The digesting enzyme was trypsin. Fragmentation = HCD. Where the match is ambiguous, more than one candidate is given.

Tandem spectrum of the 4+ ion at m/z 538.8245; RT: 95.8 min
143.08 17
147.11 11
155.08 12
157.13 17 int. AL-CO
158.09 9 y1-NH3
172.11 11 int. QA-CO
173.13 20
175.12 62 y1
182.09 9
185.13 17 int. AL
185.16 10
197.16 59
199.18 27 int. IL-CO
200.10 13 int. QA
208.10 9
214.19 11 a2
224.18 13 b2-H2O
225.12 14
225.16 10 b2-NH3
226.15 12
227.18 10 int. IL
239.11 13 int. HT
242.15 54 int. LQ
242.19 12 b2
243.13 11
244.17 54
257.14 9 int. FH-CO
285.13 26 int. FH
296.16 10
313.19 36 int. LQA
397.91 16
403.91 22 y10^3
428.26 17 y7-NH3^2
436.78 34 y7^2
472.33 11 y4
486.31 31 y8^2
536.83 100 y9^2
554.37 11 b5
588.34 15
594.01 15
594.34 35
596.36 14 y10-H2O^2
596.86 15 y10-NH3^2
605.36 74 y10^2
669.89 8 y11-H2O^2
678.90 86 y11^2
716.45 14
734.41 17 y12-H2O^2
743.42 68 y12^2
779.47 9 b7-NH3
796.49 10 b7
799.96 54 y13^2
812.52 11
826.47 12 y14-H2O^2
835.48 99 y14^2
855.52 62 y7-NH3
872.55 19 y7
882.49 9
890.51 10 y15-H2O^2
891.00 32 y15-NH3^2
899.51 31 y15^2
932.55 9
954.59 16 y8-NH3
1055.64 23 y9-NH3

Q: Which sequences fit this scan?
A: KILQALEFHTVPFRLLAR
Estimated confidence: high, 99%

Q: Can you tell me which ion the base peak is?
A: The m/z 536.83 peak is y9^2, meaning the last 9 residues (TVPFRLLAR), charge 2+.